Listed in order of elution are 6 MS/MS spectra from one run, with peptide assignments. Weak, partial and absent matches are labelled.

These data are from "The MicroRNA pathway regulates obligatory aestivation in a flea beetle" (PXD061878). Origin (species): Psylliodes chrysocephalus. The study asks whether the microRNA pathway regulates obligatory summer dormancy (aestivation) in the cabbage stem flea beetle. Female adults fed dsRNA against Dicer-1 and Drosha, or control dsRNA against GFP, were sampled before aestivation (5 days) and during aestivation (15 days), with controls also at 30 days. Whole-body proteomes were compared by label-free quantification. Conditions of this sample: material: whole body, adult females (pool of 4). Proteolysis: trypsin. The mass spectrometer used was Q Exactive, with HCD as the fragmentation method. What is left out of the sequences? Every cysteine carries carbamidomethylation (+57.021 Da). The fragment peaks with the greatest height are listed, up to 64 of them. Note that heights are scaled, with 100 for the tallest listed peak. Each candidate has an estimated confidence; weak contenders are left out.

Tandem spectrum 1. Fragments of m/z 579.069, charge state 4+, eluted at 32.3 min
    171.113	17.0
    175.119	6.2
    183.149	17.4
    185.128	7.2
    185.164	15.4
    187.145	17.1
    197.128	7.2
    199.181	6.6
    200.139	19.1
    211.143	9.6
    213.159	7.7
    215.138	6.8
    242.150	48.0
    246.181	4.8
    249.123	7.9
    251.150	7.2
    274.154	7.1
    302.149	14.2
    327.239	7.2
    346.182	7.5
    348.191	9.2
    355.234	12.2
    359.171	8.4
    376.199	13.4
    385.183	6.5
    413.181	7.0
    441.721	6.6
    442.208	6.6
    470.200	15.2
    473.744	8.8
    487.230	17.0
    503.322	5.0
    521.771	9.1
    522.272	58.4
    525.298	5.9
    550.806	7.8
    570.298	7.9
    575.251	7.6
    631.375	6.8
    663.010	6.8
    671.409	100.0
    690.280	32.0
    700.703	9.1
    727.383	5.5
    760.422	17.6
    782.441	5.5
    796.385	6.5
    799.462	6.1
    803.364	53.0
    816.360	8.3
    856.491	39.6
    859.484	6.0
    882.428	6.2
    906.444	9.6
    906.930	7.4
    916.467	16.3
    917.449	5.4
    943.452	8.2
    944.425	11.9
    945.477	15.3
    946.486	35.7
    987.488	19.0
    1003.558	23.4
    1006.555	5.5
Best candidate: IVLHIKEDQTEFVEENKIK with an M+1 precursor
Confidence: moderate, 80%
Could also be: none of these [very weak, 20%]
Observed mass: 2312.247 Da (M+1 peak)
Ions assigned: a2 (185.164) | b2 (213.159) | y5 (631.375) | y16(3+) (663.010) | y17(3+) (700.703) | b12(2+) (727.383) | y6 (760.422) | y13-NH3(2+) (796.385) | y7 (859.484) | y15-H2O(2+) (916.467) | y8 (1006.555)

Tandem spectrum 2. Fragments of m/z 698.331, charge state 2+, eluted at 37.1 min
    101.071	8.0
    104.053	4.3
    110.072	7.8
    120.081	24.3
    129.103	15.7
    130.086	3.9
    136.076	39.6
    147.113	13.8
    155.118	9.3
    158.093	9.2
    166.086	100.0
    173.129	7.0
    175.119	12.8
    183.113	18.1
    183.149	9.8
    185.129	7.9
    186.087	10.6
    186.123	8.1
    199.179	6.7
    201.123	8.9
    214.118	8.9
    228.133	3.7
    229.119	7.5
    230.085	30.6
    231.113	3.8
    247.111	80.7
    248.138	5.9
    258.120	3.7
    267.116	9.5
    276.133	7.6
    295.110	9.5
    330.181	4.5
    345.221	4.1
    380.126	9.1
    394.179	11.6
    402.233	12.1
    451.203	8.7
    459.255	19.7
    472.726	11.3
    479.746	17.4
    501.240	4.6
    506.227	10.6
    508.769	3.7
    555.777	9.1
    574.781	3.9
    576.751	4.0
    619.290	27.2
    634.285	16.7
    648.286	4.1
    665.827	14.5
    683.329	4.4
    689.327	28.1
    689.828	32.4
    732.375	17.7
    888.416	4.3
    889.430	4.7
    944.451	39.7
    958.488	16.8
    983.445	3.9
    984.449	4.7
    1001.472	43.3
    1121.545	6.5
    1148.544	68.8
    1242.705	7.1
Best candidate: VM[+15.9949]FGPDICGPGTK with an M+1 precursor
Confidence: very strong, 99%
Elemental formula: C60H95N15O19S2
Observed mass: 1394.647 Da (M+1 peak)
Ions assigned: immonium M (104.053) | immonium F (120.081) | y1-H2O (129.103) | y1-NH3 (130.086) | y1 (147.113) | b2-CH4SO (183.113) | internal DI-CO (201.123) | internal DI (229.119) | b2 (247.111) | internal M[+15.9949]F-CO (267.116) | internal M[+15.9949]F (295.110) | b3-CH4SO (330.181) | b3 (394.179) | y4 (402.233) | b4 (451.203) | y5 (459.255) | y9(2+) (472.726) | y10(2+) (501.240) | y11(2+) (574.781) | y6 (619.290) | y12(2+) (648.286) | precursor-CH4SO(2+) (665.827) | y7 (732.375) | y9 (944.451) | y10-H2O (983.445) | y10-NH3 (984.449) | y10 (1001.472) | y11 (1148.544)

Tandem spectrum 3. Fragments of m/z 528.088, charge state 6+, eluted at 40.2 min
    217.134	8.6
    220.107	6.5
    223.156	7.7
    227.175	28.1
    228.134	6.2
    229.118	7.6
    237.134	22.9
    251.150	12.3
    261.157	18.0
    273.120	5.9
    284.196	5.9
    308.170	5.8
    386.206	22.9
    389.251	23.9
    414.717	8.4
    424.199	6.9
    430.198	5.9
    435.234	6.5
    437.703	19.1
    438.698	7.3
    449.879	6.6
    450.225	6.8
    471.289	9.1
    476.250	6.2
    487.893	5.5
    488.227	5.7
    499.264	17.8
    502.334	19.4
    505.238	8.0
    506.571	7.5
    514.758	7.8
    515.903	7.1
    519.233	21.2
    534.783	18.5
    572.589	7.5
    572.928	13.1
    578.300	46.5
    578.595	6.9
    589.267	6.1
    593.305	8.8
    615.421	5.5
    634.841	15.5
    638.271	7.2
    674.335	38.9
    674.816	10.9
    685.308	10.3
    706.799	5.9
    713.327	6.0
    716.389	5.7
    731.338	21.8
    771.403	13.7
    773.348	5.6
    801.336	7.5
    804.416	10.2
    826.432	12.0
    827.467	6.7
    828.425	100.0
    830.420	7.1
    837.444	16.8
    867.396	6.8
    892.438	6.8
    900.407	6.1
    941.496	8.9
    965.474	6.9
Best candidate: GLHGFHIHEFGDNTNGCISAGAHFNPLNK with an M+2 precursor
Confidence: strong, 90%
Elemental formula: C139H201N43O41S
Observed mass: 3162.484 Da (M+2 peak)
Ions assigned: y2 (261.157) | internal TNG (273.120) | b3 (308.170) | y7(2+) (435.234) | b12(3+) (449.879) | y4 (471.289) | b13(3+) (487.893) | b13(3+) iso1 (488.227) | y9(2+) (499.264) | b9(2+) (514.758) | y10(2+) (534.783) | y11(2+) (578.300) | b16(3+) (578.595) | y12(2+) (634.841) | b13(2+) (731.338) | b14-NH3(2+) (773.348) | b16(2+) (867.396)

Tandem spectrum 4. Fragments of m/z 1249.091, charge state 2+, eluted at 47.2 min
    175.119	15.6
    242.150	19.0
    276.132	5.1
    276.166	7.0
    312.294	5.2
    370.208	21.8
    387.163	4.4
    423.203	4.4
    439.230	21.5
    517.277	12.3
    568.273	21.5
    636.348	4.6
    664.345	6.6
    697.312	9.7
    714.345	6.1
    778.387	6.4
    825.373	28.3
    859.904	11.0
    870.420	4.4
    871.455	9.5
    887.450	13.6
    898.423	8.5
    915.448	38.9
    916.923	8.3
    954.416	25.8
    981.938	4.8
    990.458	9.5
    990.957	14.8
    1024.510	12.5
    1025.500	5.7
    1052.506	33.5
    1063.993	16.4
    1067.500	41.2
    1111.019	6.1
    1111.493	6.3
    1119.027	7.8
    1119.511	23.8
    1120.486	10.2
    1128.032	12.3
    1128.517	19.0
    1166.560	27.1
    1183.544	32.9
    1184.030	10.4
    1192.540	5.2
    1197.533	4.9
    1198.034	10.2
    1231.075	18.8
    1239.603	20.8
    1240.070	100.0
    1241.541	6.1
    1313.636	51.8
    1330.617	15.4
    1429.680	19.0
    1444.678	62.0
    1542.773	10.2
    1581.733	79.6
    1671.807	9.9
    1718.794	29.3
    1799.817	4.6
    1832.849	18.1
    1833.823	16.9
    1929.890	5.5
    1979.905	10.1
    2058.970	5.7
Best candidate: LQQFFNHHMFVLEQEEYTR with an M+1 precursor
Confidence: very strong, 99%
Elemental formula: C114H162N30O32S
Observed mass: 2496.167 Da (M+1 peak)
Ions assigned: y1 (175.119) | b2 (242.150) | internal QF (276.132) | y2 (276.166) | b3 (370.208) | internal QFF (423.203) | y3 (439.230) | b4 (517.277) | y4 (568.273) | a5 (636.348) | b5 (664.345) | y5 (697.312) | b6 (778.387) | y6 (825.373) | y13(2+) (859.904) | a7 (887.450) | b7-NH3 (898.423) | b7 (915.448) | y14(2+) (916.923) | y7 (954.416) | y15-NH3(2+) (981.938) | y15(2+) (990.458) | y15(2+) iso1 (990.957) | a8 (1024.510) | b8 (1052.506) | y16(2+) (1063.993) | y8 (1067.500) | b17(2+) (1111.019) | y17-NH3(2+) (1119.511) | y9 (1166.560) | b9 (1183.544) | precursor-NH3(2+) (1240.070) | y10 (1313.636) | b10 (1330.617) | b11 (1429.680) | y11 (1444.678) | b12 (1542.773) | y12 (1581.733) | b13 (1671.807) | y13 (1718.794) | y14 (1832.849) | y15 (1979.905)

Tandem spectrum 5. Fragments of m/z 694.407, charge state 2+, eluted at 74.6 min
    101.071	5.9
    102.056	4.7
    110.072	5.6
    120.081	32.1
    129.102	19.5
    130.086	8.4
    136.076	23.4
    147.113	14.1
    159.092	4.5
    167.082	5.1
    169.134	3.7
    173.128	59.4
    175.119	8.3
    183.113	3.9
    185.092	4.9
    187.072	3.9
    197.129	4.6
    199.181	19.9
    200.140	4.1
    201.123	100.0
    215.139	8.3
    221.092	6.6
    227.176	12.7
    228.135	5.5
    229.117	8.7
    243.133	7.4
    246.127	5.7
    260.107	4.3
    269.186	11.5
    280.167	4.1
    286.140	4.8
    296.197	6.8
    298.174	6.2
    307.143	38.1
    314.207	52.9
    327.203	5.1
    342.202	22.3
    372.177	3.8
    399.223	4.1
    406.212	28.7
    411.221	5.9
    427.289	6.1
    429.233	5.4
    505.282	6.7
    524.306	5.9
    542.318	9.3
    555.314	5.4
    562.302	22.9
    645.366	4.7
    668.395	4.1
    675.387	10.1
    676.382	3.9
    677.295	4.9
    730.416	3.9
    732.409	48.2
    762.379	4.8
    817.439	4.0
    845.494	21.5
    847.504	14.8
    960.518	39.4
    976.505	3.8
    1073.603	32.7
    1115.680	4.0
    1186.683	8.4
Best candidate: SLILDIGLGVVCK with an M+1 precursor
Confidence: very strong, 99%
Elemental formula: C62H111N15O18S
Observed mass: 1386.799 Da (M+1 peak)
Ions assigned: y1-H2O (129.102) | y1-NH3 (130.086) | y1 (147.113) | a2 (173.128) | b2-H2O (183.113) | internal LI-CO (199.181) | b2 (201.123) | internal LI (227.176) | internal GLG (228.135) | internal LD (229.117) | internal VC (260.107) | internal DIG (286.140) | b3-H2O (296.197) | y2 (307.143) | b3 (314.207) | internal GLGV (327.203) | internal ILD (342.202) | internal LDIG (399.223) | y3 (406.212) | b4 (427.289) | y4 (505.282) | b5-H2O (524.306) | b5 (542.318) | y5 (562.302) | y6 (675.387) | y7 (732.409) | y8 (845.494) | y9 (960.518) | y10 (1073.603) | y11 (1186.683)

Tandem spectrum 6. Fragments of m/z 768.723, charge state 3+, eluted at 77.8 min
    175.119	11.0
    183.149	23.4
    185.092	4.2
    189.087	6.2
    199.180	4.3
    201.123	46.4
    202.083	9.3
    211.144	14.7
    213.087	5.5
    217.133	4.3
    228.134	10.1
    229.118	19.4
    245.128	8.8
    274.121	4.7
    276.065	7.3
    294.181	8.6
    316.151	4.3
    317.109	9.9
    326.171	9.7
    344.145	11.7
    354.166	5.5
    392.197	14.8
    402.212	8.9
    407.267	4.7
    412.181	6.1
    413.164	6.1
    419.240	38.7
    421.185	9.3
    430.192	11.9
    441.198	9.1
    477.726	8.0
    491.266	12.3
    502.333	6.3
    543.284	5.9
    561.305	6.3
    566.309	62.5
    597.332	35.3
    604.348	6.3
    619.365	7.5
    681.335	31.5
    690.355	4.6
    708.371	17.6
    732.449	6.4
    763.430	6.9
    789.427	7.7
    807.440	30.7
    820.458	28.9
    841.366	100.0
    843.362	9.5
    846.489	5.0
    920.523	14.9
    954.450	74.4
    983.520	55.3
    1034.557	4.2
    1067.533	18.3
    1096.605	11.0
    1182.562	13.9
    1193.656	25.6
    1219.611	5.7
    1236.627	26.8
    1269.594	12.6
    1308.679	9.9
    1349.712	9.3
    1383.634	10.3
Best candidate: STKPFFVLNSDIICDFPFR with an M+1 precursor
Confidence: very strong, 99%
Elemental formula: C108H159N25O29S
Observed mass: 2303.147 Da (M+1 peak)
Ions assigned: y1 (175.119) | b2 (189.087) | internal DI-CO (201.123) | internal NS (202.083) | internal PF-CO (217.133) | internal LN (228.134) | internal DI (229.118) | internal PF (245.128) | internal IC (274.121) | internal CD (276.065) | internal SDI (316.151) | internal NSD (317.109) | internal PFF (392.197) | y3-NH3 (402.212) | y6-H2O(2+) (412.181) | y3 (419.240) | y6(2+) (421.185) | internal LNSD (430.192) | y7(2+) (477.726) | internal PFFV (491.266) | b5 (561.305) | y4 (566.309) | internal PFFVL (604.348) | y5 (681.335) | b6-H2O (690.355) | b6 (708.371) | b7-H2O (789.427) | b7 (807.440) | y6 (841.366) | b8 (920.523) | y7 (954.450) | y8 (1067.533) | y9 (1182.562) | b11 (1236.627) | y10 (1269.594) | b12 (1349.712) | y11 (1383.634)